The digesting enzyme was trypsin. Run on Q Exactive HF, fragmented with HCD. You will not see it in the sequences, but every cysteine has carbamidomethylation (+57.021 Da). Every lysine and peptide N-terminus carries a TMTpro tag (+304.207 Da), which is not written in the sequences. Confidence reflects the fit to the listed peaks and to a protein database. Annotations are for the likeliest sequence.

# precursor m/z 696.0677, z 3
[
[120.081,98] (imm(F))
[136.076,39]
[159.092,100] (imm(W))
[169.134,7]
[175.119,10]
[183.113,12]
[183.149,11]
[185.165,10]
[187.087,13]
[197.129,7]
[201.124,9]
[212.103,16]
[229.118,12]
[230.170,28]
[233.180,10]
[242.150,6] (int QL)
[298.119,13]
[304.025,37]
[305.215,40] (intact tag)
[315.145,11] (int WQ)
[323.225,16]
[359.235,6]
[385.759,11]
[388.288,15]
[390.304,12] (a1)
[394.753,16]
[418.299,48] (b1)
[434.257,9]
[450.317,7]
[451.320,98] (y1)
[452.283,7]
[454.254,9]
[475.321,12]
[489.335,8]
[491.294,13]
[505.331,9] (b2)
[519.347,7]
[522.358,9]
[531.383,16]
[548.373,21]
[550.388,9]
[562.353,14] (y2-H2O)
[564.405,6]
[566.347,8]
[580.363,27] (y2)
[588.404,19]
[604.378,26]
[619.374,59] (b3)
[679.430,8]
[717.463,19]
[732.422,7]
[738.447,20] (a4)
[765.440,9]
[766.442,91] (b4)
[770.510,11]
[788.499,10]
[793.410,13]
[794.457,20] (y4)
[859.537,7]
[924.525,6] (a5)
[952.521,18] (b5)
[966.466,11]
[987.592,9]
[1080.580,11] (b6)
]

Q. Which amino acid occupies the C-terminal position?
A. Lysine [K].

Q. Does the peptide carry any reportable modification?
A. No modification to report.

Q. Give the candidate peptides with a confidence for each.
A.
#1 LSNFWQLVVDEK (confidence 98%)

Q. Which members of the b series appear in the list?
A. b1, b2, b3, b4, b5 and b6.

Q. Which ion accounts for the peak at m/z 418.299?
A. The signal at m/z 418.299 is annotated b1: the first residue (L), charge 1+.

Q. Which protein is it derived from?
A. Stalled ribosome sensor GCN1 (Gcn1, F1LRI5), residues 510 to 521.

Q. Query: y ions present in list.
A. y1, y2 and y4.